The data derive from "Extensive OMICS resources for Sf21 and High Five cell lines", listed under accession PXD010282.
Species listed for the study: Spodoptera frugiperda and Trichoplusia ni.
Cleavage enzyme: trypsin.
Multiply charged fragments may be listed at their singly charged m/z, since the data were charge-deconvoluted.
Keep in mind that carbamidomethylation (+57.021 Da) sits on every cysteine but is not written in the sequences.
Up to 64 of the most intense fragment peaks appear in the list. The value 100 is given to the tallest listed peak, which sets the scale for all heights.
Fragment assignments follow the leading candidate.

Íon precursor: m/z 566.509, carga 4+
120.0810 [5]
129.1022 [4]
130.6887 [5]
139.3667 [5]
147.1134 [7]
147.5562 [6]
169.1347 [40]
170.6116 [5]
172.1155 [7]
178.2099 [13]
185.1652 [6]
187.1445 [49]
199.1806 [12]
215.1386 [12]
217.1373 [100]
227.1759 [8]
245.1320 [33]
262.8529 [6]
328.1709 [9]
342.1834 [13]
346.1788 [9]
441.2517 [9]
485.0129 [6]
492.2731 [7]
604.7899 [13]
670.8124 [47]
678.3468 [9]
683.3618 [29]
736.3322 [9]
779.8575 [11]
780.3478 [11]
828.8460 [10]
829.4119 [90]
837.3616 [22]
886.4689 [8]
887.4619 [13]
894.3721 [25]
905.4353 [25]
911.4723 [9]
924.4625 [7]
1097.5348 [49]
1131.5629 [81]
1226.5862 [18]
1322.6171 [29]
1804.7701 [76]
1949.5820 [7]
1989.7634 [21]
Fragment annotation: y1 (147.1134) | y6 (683.3618) | y6²⁺ (342.1834) | y8 (911.4723) | y10 (1097.5348) | y11 (1226.5862) | y12²⁺ (670.8124) | y13²⁺ (736.3322) | y14²⁺ (779.8575) | y15²⁺ (837.3616) | y16 (1804.7701) | b2 (245.1320) | b3 (346.1788) | y1-H2O (129.1022) | y11-H2O²⁺ (604.7899) | y12-H2O (1322.6171) | y15-NH3²⁺ (828.8460) | y16-NH3²⁺ (894.3721) | b3-H2O (328.1709) | b4-H2O (441.2517) | a2 (217.1373) | int TI-CO (187.1445) | int TI (215.1386)
ID: LMTIMDSMNEGELDHRDGAK (almost certain)
Modifications: none; Explained intensity: 60%; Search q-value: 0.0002